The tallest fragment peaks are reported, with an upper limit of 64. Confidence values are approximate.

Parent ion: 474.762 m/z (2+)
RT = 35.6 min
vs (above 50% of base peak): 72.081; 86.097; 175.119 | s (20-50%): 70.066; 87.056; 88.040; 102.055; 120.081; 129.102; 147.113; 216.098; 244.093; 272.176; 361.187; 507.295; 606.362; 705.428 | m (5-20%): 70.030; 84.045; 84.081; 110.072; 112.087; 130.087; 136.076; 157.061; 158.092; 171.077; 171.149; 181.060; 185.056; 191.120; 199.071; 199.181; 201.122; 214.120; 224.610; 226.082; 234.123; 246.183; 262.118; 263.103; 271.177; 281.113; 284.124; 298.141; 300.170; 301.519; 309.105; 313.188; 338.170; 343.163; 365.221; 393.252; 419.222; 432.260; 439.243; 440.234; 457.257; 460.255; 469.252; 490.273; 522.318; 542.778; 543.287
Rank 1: NEVVNFVK
Assignment confidence: 99%
Other contenders: n/a
Mods: none
Elemental formula: C43H69N11O13
Share of listed intensity explained: 47%
Cleavages seen: 6 of 7
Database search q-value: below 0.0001
Source protein: Methionine--tRNA ligase (metG, A0ABY6I8N3)
Observed mass: 947.509 Da
Assignments:
  72.081 V immonium
  84.045 E-H2O immonium
  84.081 K-NH3 immonium
  87.056 a1
  102.055 E immonium
  120.081 F immonium
  129.102 y1-H2O
  130.087 y1-NH3
  147.113 y1
  216.098 a2
  226.082 b2-H2O
  244.093 b2
  246.183 y2
  313.188 VVN internal
  343.163 b3
  361.187 VNF internal
  393.252 y3
  460.255 VVNF internal
  490.273 y4-NH3
  507.295 y4
  606.362 y5
  705.428 y6

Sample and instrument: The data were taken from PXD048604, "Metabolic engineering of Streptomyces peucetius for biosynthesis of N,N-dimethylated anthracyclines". The origin of the sample is Streptomyces peucetius subsp. caesius. Digestion protease: trypsin. How were the spectra acquired? On Q Exactive HF, using HCD.